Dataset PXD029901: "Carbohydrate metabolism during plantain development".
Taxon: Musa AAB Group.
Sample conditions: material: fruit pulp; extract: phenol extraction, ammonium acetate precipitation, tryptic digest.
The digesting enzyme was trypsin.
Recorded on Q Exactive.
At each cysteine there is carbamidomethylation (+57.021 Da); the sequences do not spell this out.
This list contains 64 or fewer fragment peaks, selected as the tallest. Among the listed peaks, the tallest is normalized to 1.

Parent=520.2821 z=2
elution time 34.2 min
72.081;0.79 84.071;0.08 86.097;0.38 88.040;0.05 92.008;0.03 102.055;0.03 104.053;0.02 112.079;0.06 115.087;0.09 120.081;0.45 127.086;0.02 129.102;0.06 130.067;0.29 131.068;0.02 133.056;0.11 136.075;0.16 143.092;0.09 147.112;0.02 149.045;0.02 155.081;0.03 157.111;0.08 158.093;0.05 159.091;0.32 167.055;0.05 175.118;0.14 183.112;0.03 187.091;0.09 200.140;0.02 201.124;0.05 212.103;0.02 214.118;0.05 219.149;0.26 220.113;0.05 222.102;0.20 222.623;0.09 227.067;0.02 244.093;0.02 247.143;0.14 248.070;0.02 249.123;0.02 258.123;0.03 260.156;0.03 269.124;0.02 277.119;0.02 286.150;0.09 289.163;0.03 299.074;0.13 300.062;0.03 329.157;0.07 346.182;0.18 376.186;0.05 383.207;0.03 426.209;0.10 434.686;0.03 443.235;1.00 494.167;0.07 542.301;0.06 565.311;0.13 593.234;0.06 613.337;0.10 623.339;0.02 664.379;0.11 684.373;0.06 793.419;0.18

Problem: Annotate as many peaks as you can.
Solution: [(175.118, "y1+ +R"), (565.311, "y5+"), (664.379, "y6+ +V"), (793.419, "y7+ +E"), (247.143, "b2+ +VF"), (376.186, "b3+ +E"), (158.093, "y1-NH3+"), (219.149, "a2+"), (72.081, "imm V"), (102.055, "imm E"), (120.081, "imm F")]

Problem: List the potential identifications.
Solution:
* VFEVGSVFR 98%